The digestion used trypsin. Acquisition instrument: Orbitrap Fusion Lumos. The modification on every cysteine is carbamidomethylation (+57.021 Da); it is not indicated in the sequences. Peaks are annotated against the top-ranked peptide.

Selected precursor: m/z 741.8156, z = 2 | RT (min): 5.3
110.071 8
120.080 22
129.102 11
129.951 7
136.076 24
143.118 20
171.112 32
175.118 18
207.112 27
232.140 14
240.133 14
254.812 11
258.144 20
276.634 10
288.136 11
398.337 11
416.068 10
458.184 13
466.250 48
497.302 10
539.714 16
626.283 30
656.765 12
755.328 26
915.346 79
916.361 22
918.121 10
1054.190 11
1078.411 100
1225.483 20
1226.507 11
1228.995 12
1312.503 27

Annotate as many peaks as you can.
1078.411: y8
915.346: y7
466.250: y4
171.112: b2
626.283: y5
1312.503: y10
755.328: y6
136.076: immonium Y
120.080: immonium F
258.144: b3
143.118: a2
1225.483: y9
175.118: y1
539.714: y8++
240.133: b3-H2O
232.140: y2
458.184: y7++
656.765: y10++
110.071: immonium H

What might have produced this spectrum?
VASFYCECPHGR
How sure: very strong

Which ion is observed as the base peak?
Peak m/z 1078.411 -> y8: the last 8 residues (YCECPHGR), charge 1+.

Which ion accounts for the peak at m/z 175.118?
Peak at m/z 175.118, assigned y1: the last residue (R), charge 1+.

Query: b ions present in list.
b2 and b3.